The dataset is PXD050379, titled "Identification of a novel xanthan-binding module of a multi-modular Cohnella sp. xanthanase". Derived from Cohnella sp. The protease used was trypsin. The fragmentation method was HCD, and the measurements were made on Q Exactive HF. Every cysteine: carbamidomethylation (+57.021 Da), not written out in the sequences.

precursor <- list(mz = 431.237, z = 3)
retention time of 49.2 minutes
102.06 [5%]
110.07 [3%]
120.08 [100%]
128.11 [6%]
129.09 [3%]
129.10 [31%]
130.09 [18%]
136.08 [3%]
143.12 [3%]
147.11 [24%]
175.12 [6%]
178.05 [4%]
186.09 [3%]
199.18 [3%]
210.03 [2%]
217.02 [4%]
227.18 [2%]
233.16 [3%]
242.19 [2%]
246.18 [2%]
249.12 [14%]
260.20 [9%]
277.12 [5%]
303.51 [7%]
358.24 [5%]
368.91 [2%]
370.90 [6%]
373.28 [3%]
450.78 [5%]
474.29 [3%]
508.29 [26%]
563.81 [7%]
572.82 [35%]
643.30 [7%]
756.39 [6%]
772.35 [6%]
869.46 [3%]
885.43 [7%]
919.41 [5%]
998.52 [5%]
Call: FEDRIEEILK (confident, 99%)
Modifications: none
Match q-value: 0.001
Source protein: Probable transaldolase (fsa, A0ABT6TH84)
Measured neutral mass: 1290.689 Da
Residues whose order the peaks leave open: R4-E7
Fragment matches: 147.11 [y1], 260.20 [y2], 373.28 [y3], 450.78 [y7++], 508.29 [y8++], 572.82 [y9++], 277.12 [b2], 919.41 [b7], 129.10 [y1-H2O], 130.09 [y1-NH3], 242.19 [y2-H2O], 563.81 [y9-H2O++], 249.12 [a2], 199.18 [int IL-CO], 227.18 [int IL], 102.06 [immonium E], 120.08 [immonium F]